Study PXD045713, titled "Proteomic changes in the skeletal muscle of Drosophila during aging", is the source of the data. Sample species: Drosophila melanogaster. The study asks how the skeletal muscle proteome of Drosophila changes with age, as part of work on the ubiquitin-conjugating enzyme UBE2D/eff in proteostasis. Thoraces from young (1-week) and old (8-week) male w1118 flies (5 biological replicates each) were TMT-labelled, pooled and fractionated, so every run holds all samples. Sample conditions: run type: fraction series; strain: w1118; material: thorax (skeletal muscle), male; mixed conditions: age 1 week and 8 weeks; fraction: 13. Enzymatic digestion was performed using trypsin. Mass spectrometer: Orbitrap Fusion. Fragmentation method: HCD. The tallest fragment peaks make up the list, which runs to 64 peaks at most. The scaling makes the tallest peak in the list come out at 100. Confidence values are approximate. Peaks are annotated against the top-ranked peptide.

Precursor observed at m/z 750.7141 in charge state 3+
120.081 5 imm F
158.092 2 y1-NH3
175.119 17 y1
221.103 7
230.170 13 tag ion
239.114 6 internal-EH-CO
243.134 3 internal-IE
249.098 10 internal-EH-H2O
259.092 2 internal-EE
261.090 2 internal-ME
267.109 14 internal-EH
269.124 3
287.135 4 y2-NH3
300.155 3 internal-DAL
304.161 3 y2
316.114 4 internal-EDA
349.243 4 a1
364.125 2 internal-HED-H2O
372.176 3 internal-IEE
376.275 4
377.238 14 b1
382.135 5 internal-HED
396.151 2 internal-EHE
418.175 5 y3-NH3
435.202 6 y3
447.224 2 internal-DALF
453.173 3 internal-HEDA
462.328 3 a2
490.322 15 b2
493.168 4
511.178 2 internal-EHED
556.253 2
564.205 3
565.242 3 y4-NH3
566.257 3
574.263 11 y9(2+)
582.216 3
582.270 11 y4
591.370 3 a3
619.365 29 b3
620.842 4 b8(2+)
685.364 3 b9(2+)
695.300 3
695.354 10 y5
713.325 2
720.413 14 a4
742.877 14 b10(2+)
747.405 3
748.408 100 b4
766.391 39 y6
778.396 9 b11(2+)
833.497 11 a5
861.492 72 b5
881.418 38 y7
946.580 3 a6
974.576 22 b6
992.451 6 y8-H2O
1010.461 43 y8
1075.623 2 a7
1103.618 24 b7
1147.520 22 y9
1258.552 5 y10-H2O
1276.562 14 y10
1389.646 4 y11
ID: [TMT6plex]-FIEELIEHEDALFMER - almost certain
Modified residues: a TMT 6/10/11-plex tag on the N-terminus; Theoretical neutral mass: 2249.1241 Da; Mass error: -1.6 ppm; Intensity explained: 95%; Cleavages seen: 15 of 15; Species: Drosophila melanogaster; Residues whose order the peaks leave open: none